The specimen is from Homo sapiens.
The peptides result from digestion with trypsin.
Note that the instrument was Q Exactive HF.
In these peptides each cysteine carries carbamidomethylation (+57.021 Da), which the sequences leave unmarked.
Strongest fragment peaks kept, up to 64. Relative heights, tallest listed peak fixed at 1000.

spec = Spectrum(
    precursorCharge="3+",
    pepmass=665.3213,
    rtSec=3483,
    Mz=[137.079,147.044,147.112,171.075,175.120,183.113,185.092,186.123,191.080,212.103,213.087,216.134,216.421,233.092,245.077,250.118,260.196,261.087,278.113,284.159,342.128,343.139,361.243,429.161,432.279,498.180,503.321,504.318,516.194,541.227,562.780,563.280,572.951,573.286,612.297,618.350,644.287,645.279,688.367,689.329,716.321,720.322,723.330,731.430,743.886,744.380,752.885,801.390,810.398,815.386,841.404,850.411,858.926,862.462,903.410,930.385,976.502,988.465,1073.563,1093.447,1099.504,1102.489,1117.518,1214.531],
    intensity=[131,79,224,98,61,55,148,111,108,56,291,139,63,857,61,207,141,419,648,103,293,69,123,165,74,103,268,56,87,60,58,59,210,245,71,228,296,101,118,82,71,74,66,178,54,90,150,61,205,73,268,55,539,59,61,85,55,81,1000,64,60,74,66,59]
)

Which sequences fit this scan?
  YNPDESSKPNMIDAATLK (prob. 0.99)

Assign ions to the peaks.
y1	147.112
internal PD-28	185.092
internal NP	212.103
internal PD	213.087
internal SK	216.134
internal DE	245.077
a2	250.118
y2	260.196
b2-17	261.087
b2	278.113
internal PDE	342.128
y3	361.243
internal PDES	429.161
y4	432.279
y5	503.321
internal PDESS	516.194
y16^3+	572.951
y16^3+ isotope	573.286
y6	618.350
internal PDESSK	644.287
y13^2+	688.367
y7	731.430
y14-18^2+	743.886
y14-17^2+	744.380
y14^2+	752.885
y15-18^2+	801.390
y15^2+	810.398
y16-17^2+	850.411
y16^2+	858.926
y8	862.462
y9	976.502
y10	1073.563